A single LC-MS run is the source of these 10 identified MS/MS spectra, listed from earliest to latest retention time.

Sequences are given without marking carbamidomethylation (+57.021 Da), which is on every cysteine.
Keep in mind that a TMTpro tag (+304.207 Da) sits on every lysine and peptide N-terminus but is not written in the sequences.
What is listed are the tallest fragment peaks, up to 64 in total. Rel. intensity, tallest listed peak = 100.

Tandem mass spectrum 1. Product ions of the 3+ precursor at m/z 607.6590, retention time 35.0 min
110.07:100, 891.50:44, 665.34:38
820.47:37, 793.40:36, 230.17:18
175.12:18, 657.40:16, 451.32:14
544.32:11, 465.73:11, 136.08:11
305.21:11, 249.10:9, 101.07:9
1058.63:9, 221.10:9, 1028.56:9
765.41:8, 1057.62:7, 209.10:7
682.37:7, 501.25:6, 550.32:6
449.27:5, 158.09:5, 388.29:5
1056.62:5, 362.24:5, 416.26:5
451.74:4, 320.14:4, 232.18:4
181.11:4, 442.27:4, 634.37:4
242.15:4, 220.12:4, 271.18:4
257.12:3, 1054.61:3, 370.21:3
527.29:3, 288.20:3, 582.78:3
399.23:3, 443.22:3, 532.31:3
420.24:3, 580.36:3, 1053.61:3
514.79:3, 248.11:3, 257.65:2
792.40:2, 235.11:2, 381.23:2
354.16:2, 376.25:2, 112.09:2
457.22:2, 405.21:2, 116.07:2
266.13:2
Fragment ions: 175.12 (y1), 288.20 (y2), 416.26 (y3), 544.32 (y4), 657.40 (y5), 820.47 (y6), 891.50 (y7), 1028.56 (y8), 514.79 (y8^2+), 362.24 (b1), 449.27 (b2), 550.32 (b3), 665.34 (b4), 793.40 (b5), 465.73 (b6^2+), 501.25 (b7^2+), 582.78 (b8^2+), 158.09 (y1-17), 271.18 (y2-17), 399.23 (y3-17), 527.29 (y4-17), 532.31 (b3-18), 457.22 (b6-17^2+), 765.41 (a5), 181.11 (int. HA-28), 209.10 (int. HA), 235.11 (int. AY), 242.15 (int. IQ), 257.12 (int. QQ), 266.13 (int. QH), 370.21 (int. IQQ), 405.21 (int. YIQ), 101.07 (Q immonium), 110.07 (H immonium), 112.09 (R-17 immonium), 136.08 (Y immonium), 305.21 (tag ion)
Interpretation: GSTDQHAYIQQLR
Confidence in the match: 99%
Other possibilities: none found
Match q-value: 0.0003 | Residues whose order the peaks leave open: none

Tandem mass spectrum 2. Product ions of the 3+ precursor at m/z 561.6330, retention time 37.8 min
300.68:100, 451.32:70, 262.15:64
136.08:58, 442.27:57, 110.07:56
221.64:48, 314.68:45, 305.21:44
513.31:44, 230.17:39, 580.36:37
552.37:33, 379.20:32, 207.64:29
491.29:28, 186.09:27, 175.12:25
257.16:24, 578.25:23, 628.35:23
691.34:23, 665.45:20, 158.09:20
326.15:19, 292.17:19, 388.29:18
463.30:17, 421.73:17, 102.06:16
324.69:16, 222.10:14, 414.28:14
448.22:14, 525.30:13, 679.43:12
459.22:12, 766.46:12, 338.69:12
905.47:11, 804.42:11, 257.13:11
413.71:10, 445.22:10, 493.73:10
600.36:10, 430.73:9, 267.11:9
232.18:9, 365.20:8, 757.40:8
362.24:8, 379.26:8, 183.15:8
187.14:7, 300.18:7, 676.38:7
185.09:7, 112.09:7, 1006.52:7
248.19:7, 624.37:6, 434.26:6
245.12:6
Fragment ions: 451.32 (y1), 580.36 (y2), 679.43 (y3), 766.46 (y4), 491.29 (b1), 628.35 (b2), 314.68 (b2^2+), 757.40 (b3), 379.20 (b3^2+), 459.22 (b4^2+), 493.73 (b5-18^2+), 463.30 (a1), 600.36 (a2), 102.06 (E immonium), 110.07 (H immonium), 305.21 (tag ion)
Interpretation: WHECSVEK
Confidence in the match: 98%
Other possibilities: none found
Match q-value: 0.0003 | Residues whose order the peaks leave open: none

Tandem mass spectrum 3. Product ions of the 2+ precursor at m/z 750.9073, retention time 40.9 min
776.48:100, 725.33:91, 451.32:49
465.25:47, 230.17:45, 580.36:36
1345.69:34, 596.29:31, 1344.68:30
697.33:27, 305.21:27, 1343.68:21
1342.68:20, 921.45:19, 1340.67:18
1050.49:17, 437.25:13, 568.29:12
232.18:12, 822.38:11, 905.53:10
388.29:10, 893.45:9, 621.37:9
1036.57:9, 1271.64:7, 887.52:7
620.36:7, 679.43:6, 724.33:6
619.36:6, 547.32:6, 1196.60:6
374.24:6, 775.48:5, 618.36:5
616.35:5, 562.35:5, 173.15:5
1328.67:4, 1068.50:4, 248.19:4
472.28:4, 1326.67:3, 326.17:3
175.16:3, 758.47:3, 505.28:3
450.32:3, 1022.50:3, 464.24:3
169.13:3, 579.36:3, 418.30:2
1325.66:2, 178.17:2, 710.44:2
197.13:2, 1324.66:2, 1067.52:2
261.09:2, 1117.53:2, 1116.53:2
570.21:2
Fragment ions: 451.32 (y1), 580.36 (y2), 679.43 (y3), 776.48 (y4), 905.53 (y5), 1036.57 (y6), 465.25 (b1), 596.29 (b2), 725.33 (b3), 822.38 (b4), 921.45 (b5), 1050.49 (b6), 562.35 (y2-18), 758.47 (y4-18), 887.52 (y5-18), 437.25 (a1), 568.29 (a2), 697.33 (a3), 893.45 (a5), 1022.50 (a6), 169.13 (int. PV-28), 197.13 (int. PV), 261.09 (int. ME), 326.17 (int. EPV), 305.21 (tag ion)
Interpretation: CMEPVEK
Confidence in the match: 99%
Other possibilities: none found
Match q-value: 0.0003 | Residues whose order the peaks leave open: none

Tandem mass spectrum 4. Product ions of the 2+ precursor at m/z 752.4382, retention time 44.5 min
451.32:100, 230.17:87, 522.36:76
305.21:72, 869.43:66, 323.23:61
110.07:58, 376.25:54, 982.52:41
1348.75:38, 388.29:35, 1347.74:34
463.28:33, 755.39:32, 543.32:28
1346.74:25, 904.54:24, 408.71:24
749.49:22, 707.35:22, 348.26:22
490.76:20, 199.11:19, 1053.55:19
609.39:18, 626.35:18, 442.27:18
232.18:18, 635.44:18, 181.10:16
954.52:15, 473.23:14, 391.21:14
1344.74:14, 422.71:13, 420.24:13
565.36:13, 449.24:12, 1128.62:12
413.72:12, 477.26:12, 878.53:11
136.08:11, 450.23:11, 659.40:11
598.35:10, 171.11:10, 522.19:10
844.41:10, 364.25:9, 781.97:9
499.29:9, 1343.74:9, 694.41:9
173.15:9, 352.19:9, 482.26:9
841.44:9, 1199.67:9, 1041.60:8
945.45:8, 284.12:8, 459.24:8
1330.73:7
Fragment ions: 451.32 (y1), 522.36 (y2), 635.44 (y3), 749.49 (y4), 878.53 (y5), 1041.60 (y6), 1128.62 (y7), 376.25 (b1), 463.28 (b2), 626.35 (b3), 755.39 (b4), 869.43 (b5), 982.52 (b6), 1053.55 (b7), 348.26 (a1), 598.35 (a3), 841.44 (a5), 954.52 (a6), 136.08 (Y immonium), 305.21 (tag ion)
Interpretation: ASYENIAK
Confidence in the match: 99%
Other possibilities: none found
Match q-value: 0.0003 | Residues whose order the peaks leave open: none

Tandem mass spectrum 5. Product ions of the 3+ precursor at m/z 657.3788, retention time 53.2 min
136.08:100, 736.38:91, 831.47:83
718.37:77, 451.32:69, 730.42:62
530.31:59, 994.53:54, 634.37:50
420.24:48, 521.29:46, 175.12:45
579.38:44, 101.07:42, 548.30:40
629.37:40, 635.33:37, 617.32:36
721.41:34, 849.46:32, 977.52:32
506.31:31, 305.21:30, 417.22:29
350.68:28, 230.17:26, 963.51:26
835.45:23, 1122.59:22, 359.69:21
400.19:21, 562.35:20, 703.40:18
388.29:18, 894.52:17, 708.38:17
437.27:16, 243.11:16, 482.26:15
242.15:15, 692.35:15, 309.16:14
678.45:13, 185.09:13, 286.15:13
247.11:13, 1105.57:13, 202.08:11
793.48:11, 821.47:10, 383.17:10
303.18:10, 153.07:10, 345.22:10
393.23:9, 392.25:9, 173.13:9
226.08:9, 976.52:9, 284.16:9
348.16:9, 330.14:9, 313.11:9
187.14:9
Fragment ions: 451.32 (y1), 579.38 (y2), 678.45 (y3), 793.48 (y4), 894.52 (y5), 392.25 (b1), 521.29 (b2), 634.37 (b3), 721.41 (b4), 835.45 (b5), 963.51 (b6), 562.35 (y2-17), 703.40 (b4-18), 330.14 (int. SNQ), 101.07 (Q immonium), 305.21 (tag ion)
Interpretation: SELSNQITDVQK
Confidence in the match: 90%
Other possibilities: none found
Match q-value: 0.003 | Residues whose order the peaks leave open: none

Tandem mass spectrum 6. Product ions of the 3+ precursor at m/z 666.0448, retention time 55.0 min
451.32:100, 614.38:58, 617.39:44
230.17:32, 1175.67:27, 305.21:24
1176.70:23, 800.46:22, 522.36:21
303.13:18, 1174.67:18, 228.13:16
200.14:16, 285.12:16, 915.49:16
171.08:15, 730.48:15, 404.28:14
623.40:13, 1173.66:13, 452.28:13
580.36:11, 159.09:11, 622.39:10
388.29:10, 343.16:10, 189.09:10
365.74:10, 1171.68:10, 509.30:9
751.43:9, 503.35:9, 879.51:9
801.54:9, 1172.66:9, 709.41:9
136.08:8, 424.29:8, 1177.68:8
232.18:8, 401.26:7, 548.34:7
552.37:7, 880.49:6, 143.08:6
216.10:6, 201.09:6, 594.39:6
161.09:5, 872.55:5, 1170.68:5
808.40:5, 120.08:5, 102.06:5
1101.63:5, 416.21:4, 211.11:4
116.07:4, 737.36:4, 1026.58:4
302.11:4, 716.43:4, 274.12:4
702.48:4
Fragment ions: 451.32 (y1), 522.36 (y2), 623.40 (y3), 404.28 (b1), 503.35 (b2), 617.39 (b3), 730.48 (b4), 872.55 (b6), 702.48 (a4), 102.06 (E immonium), 305.21 (tag ion)
Interpretation: VVNIAAEEDQTAK
Confidence in the match: 99%
Other possibilities: none found
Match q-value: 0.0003 | Residues whose order the peaks leave open: E7-Q10

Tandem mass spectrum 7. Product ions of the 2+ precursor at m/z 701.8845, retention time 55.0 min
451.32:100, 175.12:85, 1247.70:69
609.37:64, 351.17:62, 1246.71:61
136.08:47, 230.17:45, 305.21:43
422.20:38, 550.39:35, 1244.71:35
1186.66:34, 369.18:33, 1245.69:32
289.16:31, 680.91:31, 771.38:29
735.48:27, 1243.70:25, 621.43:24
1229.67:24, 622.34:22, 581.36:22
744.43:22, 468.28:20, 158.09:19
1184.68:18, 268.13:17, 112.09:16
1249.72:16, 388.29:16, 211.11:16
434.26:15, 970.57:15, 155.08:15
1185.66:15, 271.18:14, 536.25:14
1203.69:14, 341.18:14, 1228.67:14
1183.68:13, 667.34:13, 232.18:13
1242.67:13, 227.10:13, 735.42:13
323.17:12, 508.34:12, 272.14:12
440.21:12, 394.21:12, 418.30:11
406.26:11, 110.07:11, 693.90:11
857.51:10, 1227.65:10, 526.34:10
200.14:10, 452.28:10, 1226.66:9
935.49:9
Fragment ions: 175.12 (y1), 289.16 (y2), 935.49 (y7), 468.28 (b1), 581.36 (b2), 744.43 (b3), 857.51 (b4), 158.09 (y1-17), 272.14 (y2-17), 112.09 (R-17 immonium), 136.08 (Y immonium), 305.21 (tag ion)
Interpretation: YLYLQENR
Confidence in the match: 99%
Other possibilities: none found
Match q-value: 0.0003 | Residues whose order the peaks leave open: Q5-E6

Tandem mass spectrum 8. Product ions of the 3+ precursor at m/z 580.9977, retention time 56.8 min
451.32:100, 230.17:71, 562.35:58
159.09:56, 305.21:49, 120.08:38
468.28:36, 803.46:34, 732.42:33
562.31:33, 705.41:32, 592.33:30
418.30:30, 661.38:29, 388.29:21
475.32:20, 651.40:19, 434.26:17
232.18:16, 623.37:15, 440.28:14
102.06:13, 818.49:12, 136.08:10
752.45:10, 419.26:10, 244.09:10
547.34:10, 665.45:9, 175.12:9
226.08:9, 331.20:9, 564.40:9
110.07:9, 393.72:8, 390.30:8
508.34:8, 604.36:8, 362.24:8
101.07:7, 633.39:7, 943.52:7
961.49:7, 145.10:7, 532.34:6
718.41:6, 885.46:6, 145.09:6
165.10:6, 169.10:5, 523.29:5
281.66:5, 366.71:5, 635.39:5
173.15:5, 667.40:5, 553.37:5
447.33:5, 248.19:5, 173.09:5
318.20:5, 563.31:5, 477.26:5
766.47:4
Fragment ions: 451.32 (y1), 651.40 (y3), 752.45 (y4), 434.26 (b1), 562.31 (b2), 661.38 (b3), 732.42 (b4), 803.46 (b5), 562.35 (y2-18), 633.39 (a3), 101.07 (Q immonium), 102.06 (E immonium), 159.09 (W immonium), 305.21 (tag ion)
Interpretation: EQVAAWTAEK
Confidence in the match: 99%
Other possibilities: none found
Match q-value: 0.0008 | Residues whose order the peaks leave open: A8-E9

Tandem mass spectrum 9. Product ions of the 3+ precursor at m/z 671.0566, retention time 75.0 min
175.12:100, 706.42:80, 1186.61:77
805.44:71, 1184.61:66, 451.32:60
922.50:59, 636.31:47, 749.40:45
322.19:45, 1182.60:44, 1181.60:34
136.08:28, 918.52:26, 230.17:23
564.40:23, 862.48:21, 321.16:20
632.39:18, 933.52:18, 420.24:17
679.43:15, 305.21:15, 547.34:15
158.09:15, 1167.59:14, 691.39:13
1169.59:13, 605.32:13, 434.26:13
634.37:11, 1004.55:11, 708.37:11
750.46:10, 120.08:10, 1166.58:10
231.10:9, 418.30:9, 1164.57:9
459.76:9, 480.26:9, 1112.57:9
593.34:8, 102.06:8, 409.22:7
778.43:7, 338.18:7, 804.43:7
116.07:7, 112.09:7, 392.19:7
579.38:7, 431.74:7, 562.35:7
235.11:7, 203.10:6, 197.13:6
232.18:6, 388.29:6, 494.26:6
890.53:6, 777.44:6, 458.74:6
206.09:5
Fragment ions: 451.32 (y1), 564.40 (y2), 679.43 (y3), 750.46 (y4), 434.26 (b1), 547.34 (b2), 634.37 (b3), 691.39 (b4), 805.44 (b5), 918.52 (b6), 862.48 (y5-17), 431.74 (y5-17^2+), 777.44 (a5), 890.53 (a6), 102.06 (E immonium), 305.21 (tag ion)
Interpretation: ELSGNLLTEADLK
Confidence in the match: 99%
Other possibilities: none found
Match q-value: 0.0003 | Residues whose order the peaks leave open: L7-E9

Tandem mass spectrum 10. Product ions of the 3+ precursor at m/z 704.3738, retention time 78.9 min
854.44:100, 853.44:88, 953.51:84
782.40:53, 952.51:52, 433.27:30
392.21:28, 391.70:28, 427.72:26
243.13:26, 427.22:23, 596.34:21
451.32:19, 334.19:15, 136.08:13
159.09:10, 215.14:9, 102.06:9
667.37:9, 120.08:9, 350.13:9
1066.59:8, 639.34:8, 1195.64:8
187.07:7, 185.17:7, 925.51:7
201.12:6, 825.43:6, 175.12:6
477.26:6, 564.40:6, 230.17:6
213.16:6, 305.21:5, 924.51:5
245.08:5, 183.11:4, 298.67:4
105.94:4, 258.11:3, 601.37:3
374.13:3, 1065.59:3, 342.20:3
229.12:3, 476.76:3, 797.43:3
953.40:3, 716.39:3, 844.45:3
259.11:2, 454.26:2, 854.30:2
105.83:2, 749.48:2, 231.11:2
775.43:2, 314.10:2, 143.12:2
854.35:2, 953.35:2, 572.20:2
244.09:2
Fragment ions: 175.12 (y1), 601.37 (y5), 716.39 (y6), 844.45 (y7), 639.34 (b3), 825.43 (b4), 797.43 (a4), 102.06 (E immonium), 136.08 (Y immonium), 159.09 (W immonium), 305.21 (tag ion)
Interpretation: YNGWVTELQDIELAR
Confidence in the match: 90%
Other possibilities: none found
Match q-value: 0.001 | Residues whose order the peaks leave open: Y1-G3, V5-L8, I11-A14

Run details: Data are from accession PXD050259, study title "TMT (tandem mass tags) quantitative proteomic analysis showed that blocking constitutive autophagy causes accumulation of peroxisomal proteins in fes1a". Origin (species): Arabidopsis thaliana. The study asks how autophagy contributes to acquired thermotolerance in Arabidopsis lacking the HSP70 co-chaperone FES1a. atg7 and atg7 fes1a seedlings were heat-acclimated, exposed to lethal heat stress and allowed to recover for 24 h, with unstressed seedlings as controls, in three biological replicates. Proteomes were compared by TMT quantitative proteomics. Conditions of this sample: material: seedlings; medium: MS solid medium. Protease used: trypsin. Recorded with HCD fragmentation (instrument: Q Exactive HF).